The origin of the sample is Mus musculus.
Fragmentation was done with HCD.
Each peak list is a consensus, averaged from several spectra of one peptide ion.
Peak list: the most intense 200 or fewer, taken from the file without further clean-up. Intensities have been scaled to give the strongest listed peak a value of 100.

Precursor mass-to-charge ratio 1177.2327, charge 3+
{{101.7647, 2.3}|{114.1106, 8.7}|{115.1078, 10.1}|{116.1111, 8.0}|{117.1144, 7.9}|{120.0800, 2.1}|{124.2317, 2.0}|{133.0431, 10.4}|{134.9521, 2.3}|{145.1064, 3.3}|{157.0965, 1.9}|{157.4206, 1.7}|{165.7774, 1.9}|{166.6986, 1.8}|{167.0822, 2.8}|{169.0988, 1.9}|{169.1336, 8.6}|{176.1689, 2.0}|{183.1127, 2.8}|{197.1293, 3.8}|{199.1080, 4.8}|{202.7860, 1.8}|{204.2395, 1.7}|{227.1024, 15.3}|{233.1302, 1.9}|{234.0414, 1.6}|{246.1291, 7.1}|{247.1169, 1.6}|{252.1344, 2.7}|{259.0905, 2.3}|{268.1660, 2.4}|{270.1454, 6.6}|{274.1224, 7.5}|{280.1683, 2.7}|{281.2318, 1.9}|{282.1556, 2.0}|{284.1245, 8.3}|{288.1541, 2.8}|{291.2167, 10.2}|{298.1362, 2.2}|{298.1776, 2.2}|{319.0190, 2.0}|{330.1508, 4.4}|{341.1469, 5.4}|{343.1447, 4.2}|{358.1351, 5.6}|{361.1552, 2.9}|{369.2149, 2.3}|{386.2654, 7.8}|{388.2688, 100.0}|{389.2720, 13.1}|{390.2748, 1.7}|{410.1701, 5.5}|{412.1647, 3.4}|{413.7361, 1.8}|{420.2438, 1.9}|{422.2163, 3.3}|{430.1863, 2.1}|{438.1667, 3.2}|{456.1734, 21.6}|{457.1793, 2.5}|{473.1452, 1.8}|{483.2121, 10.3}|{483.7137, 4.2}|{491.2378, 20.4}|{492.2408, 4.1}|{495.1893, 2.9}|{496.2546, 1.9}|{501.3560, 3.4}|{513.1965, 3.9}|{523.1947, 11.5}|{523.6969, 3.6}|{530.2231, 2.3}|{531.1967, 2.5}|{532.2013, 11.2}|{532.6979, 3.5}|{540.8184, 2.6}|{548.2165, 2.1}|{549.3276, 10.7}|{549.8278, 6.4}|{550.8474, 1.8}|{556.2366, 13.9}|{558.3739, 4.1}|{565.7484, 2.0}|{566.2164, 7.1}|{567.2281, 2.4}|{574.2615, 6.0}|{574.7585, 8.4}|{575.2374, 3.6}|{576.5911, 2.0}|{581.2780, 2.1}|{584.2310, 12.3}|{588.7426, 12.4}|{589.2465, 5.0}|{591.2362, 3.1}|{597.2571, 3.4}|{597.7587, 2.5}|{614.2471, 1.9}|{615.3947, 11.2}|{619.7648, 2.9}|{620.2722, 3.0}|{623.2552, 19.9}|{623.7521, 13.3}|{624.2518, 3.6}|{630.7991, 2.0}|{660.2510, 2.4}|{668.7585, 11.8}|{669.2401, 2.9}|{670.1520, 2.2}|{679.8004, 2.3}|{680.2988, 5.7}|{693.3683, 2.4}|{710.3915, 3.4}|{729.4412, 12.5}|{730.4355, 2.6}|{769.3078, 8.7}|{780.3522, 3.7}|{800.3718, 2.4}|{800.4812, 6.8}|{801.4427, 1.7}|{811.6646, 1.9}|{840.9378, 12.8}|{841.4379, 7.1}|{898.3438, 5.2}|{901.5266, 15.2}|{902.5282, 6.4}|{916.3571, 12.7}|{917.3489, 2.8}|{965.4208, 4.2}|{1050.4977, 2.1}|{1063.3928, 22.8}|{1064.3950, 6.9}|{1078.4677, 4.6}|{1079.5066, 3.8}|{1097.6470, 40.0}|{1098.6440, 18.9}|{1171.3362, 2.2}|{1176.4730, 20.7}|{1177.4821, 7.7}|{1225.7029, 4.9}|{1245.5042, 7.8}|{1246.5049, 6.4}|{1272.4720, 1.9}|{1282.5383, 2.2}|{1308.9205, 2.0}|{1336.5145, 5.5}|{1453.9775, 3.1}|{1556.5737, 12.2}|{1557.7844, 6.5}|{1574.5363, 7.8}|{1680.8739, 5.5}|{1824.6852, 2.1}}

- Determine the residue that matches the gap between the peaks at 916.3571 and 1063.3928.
  Peak-to-peak difference 147.0357; matches methionine (M) with oxidation, residue mass 147.0354.

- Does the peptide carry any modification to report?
  Yes. Mods: an iTRAQ 4-plex tag on the N-terminus, phosphorylation on S3, oxidation on M7, carbamidomethylation on C9 and an iTRAQ 4-plex tag on K31.

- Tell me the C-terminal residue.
  K = lysine.

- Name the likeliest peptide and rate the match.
  1. [iTRAQ4plex]-NYS[Phospho]PTEM[Oxidation]IC[Carbamidomethyl]ISSLLPEGGDGAPVTANGGLPK[iTRAQ4plex] (0.99)

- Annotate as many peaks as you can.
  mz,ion
114.11,tag reporter
115.11,tag reporter
116.11,tag reporter
117.11,tag reporter
133.04,Imm-C(cam)
145.11,cleaved tag
169.10,int. AP
169.13,int. PV-CO
197.13,int. PV
199.11,int. PT
227.10,int. PE
246.13,int. IC[Carbamidomethyl]-CO
268.17,int. APV
270.15,int. ISS-H2O
274.12,int. IC[Carbamidomethyl]
280.17,int. PVT-H2O
284.12,int. PEG
288.15,int. ISS
291.22,y1
298.18,int. PVT
341.15,int. PEGG
343.14,int. C[Carbamidomethyl]IS-H2O
361.16,int. C[Carbamidomethyl]IS
369.21,int. APVT
388.27,y2
389.27,y2 isotope
390.27,y2 2nd isotope
422.22,b2
456.17,int. PEGGD
457.18,int. PEGGD isotope
491.24,b3-H3PO4
492.24,b3-H3PO4 isotope
501.36,y3
513.20,int. PEGGDG
540.82,y10-NH3^2
549.33,y10^2
549.83,y10^2 isotope
558.37,y4
615.39,y5
669.24,b4-NH3
729.44,y6
730.44,y6 isotope
769.31,b5-H2O
800.48,y7
840.94,y17^2
841.44,y17^2 isotope
898.34,b6-H2O
901.53,y8
902.53,y8 isotope
916.36,b6
917.35,b6 isotope
965.42,b7-H3PO4
1063.39,b7
1064.40,b7 isotope
1097.65,y10
1098.64,y10 isotope
1225.70,y12
1336.51,b9
1680.87,y17

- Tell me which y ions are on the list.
  y1, y2, y3, y4, y5, y6, y7, y8, y10, y12 and y17.

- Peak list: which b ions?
  b2, b6, b7 and b9.